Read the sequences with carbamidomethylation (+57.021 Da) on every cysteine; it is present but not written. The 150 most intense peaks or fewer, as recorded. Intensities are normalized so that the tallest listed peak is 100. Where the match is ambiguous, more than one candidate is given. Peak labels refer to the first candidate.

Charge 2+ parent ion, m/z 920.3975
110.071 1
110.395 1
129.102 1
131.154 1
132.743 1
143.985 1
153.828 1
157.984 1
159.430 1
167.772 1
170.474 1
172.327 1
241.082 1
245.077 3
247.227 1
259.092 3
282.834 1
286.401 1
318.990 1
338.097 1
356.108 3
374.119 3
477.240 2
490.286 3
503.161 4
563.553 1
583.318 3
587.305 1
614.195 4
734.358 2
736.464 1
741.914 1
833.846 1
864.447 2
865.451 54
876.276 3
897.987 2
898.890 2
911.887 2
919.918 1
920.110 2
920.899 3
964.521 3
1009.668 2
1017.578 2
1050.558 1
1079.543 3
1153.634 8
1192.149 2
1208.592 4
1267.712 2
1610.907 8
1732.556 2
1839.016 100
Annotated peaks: y(5) 583.32 | y(8) 865.45 | y(9) 964.52 | y(10) 1079.54 | y(11) 1208.59 | b(2) 259.09 | b(3) 374.12 | b(4) 503.16 | b(7) 876.28 | b(2)-H2O 241.08 | b(3)-H2O 356.11 | b(5)-H2O 614.20 | p-NH3++ 911.89 | int(PGQAK[+8.0142]) 490.29
Peptide candidates:
#1 EEDEEEDVPGQAK[+8.0142]DEL (prob. 99%)
PTMs: a heavy SILAC label on K13
Chemical formula: C68[13C]6H114N16[15N]2O36
Monoisotopic mass: 1838.7785 Da
Precursor error: +1.1 ppm
Neutral mass: 1838.780 Da

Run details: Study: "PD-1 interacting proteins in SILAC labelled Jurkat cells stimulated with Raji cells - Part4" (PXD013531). The sample was sourced from Homo sapiens. Recorded for this sample: strain: Jurkat T cells with heavy-labelled Raji B cells; material: PD-1-OST affinity-purified complexes from cell lysate; extract: Strep-Tactin affinity purification. Cleavage enzyme: trypsin. For these measurements the instrument was Orbitrap Fusion Lumos. The software merged each recognised isotope cluster into one peak at charge 1.